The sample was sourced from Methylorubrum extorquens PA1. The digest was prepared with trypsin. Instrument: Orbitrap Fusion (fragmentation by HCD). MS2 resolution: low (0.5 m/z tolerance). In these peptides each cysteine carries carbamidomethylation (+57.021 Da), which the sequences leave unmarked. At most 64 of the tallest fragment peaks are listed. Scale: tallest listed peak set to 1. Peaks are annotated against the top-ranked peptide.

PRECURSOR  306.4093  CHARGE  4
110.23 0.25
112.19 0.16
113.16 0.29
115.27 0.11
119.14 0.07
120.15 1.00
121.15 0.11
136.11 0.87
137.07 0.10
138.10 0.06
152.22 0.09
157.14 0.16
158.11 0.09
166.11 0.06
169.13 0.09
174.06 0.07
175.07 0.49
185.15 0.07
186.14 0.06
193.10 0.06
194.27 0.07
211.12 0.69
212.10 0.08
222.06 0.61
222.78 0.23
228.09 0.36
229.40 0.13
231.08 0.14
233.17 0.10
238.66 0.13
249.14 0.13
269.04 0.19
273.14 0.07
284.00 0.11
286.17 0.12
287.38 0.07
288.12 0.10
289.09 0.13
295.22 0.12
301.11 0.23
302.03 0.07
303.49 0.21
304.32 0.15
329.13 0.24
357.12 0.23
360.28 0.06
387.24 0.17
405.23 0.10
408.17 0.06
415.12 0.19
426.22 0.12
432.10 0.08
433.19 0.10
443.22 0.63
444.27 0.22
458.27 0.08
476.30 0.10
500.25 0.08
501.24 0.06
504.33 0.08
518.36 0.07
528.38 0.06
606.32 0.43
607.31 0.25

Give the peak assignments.
y1	175.07
y3	443.22
y3++	222.06
y4	606.32
y5++	360.28
b2	228.09
b3	357.12
b4	504.33
y2-H2O	288.12
y2-NH3	289.09
b2-NH3	211.12
a3	329.13
F immonium	120.15
Y immonium	136.11
y3 isotope	444.27

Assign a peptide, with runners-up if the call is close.
AREFIYHMR
Match confidence: confident
Close rivals: none

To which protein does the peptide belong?
Energy-dependent translational throttle protein EttA (ettA, A0A1S1P0Y7), residues 2 to 10.

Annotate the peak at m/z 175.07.
m/z 175.07 is due to y1, that is, the last residue (R), charge 1+.